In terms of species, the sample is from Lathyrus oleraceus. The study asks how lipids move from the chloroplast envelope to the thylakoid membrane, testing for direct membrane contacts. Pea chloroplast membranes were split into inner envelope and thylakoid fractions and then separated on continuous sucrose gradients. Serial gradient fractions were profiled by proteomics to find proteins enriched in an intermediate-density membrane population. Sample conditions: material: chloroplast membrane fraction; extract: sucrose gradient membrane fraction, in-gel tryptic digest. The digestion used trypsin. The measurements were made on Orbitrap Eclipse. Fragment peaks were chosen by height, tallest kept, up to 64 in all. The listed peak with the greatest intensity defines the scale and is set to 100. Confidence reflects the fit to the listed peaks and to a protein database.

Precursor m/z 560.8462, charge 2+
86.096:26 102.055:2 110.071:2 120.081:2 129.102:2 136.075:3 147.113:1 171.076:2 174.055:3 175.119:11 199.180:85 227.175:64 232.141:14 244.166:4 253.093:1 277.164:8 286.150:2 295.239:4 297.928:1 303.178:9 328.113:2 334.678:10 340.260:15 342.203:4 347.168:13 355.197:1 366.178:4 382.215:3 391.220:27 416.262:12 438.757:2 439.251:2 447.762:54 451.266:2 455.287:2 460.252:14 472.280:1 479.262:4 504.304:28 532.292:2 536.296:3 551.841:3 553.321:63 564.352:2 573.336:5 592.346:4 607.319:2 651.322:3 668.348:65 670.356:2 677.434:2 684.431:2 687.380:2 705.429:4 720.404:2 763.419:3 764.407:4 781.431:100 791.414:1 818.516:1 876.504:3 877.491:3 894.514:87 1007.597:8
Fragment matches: [(175.119, "y1 +R"), (303.178, "y2 +Q"), (416.262, "y3 +I"), (553.321, "y4 +H"), (277.164, "y4++"), (668.348, "y5 +D"), (334.678, "y5++"), (781.431, "y6 +L"), (391.220, "y6++"), (894.514, "y7 +I"), (447.762, "y7++"), (1007.597, "y8 +L"), (504.304, "y8++"), (227.175, "b2 +LL"), (340.260, "b3 +I"), (705.429, "b6 +LDH"), (818.516, "b7 +I"), (286.150, "y2-NH3"), (536.296, "y4-NH3"), (651.322, "y5-NH3"), (763.419, "y6-H2O"), (764.407, "y6-NH3"), (382.215, "y6-H2O++"), (876.504, "y7-H2O"), (877.491, "y7-NH3"), (438.757, "y7-H2O++"), (439.251, "y7-NH3++"), (199.180, "a2"), (677.434, "a6"), (551.841, "precursor-H2O++"), (253.093, "int DH"), (342.203, "int ILD"), (366.178, "int LDH"), (455.287, "int LILD"), (479.262, "int ILDH"), (86.096, "imm(L/I)"), (110.071, "imm(H)")]
Putative IDs: {"LLILDHIQR": "99%"}
Modified residues: none
Formula: C51H89N15O13
Monoisotopic mass: 1119.6764 Da
Matched intensity: 89%
From protein: SAM domain-containing protein (KIW84_052208, A0A9D4WM32)
Position in protein: 247-255
Measured neutral mass: 1119.678 Da
Residues whose order the peaks leave open: none